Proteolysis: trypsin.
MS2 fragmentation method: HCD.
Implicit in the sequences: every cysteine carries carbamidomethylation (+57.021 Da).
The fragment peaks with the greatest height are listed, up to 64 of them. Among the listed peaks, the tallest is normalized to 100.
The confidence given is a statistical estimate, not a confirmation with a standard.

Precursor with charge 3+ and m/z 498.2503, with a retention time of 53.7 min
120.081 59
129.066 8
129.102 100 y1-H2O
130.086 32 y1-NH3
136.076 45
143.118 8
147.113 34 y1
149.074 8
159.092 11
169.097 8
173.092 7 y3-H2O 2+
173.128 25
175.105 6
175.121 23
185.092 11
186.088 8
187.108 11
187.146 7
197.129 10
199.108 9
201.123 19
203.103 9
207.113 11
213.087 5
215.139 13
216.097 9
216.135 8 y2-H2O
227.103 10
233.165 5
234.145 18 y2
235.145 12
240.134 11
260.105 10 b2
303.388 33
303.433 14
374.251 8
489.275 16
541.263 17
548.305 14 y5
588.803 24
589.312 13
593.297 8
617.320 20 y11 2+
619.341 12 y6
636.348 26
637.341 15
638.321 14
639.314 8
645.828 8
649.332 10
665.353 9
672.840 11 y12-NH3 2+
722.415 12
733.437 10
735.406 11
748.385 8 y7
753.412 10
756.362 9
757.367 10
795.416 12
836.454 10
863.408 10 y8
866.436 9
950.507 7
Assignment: MQKEIDEAGKESK, 0.99
Modified residues: none | Precursor mass error: +3.5 ppm | Explained intensity: 29% | Backbone bonds with an ion: 7 of 12 | Observed mass: 1491.729 Da | Order not shown by the fragments: M1-Q2, K3-I5, G9-E11